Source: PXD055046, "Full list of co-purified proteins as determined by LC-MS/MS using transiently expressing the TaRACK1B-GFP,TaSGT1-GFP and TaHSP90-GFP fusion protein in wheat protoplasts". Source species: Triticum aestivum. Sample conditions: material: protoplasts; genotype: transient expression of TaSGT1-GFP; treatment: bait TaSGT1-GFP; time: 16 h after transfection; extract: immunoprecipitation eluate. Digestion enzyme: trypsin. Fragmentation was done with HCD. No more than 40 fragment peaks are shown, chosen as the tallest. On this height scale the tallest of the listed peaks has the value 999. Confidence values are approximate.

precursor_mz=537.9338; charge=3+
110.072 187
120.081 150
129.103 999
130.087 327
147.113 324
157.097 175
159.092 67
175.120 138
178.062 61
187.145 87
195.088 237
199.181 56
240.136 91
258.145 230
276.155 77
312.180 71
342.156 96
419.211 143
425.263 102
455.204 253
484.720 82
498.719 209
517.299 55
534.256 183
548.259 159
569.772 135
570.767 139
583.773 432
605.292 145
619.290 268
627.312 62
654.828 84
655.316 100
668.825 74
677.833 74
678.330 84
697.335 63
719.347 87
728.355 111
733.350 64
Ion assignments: a2 129.10, y1-NH3 130.09, y1 147.11, b2 157.10, b3-H2O 240.14, b3 258.15, y2 276.16, y5 517.30, y12++ 570.77, y13++ 627.31, y14-H2O++ 668.83, y14++ 677.83, y14++ 13C 678.33, y15-H2O++ 719.35, y15++ 728.36
Leading candidate: GVTTIIGGGDSVAAVEK plus a calcium ion in place of two protons (+37.947 Da), site not determined [40%]
Measured neutral mass: 1610.780 Da